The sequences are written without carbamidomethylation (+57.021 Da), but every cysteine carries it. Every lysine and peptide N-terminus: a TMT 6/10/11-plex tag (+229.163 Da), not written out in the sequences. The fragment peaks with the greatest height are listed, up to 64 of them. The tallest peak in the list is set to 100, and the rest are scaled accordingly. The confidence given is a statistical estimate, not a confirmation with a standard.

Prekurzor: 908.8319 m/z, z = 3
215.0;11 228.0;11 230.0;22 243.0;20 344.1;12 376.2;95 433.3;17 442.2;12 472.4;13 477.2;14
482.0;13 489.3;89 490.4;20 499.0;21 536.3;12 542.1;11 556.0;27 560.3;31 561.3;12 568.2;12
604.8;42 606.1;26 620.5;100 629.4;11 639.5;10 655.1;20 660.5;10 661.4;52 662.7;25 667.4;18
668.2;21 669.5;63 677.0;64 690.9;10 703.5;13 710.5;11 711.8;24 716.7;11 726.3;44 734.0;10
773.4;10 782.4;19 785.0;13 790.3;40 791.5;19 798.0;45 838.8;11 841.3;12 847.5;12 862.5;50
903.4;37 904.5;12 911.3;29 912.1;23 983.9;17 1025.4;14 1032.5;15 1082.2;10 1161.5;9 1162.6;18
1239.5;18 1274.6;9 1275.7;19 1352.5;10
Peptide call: RLSVS[Phospho]ELNEILEEIETAIK
P(correct): 0.85
Runners-up: RLS[Phospho]VSELNEILEEIETAIK, probability 0.15
Formula: C111[13C]8H205N26[15N]2O41P | Explained intensity: 63% | Organism: Homo sapiens | Residues the ladder does not order: R1-N8
Marked peaks for the first candidate: 376.2: y1; 489.3: y2; 560.3: y3; 661.4: y4; 790.3: y5; 903.4: y6; 1032.5: y7; 1161.5: y8; 1274.6: y9; 604.8: b8 2+; 669.5: b9 2+; 726.3: b10 2+; 782.4: b11 2+; 911.3: b13 2+; 568.2: b3-H2O; 667.4: b4-H2O; 442.2: b6-H3PO4 2+; 620.5: b9-H3PO4 2+; 677.0: b10-H3PO4 2+; 798.0: b12-H3PO4 2+; 862.5: b13-H3PO4 2+; 983.9: b15-H3PO4 2+; 773.4: y5-NH3 or b11-H2O 2+; 490.4: y2 isotope; 561.3: y3 isotope; 791.5: y5 isotope; 904.5: y6 isotope

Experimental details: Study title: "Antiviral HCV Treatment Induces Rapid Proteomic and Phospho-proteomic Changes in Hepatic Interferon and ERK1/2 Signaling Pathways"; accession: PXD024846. Sample species: Homo sapiens. Conditions of this sample: material: liver biopsy; clinical group: chronic hepatitis C virus infection; treatment: before and after direct-acting antiviral therapy mixed in TMT plex. Note that the instrument was Orbitrap Fusion. Low-resolution MS/MS; allow 0.5 m/z on fragment masses.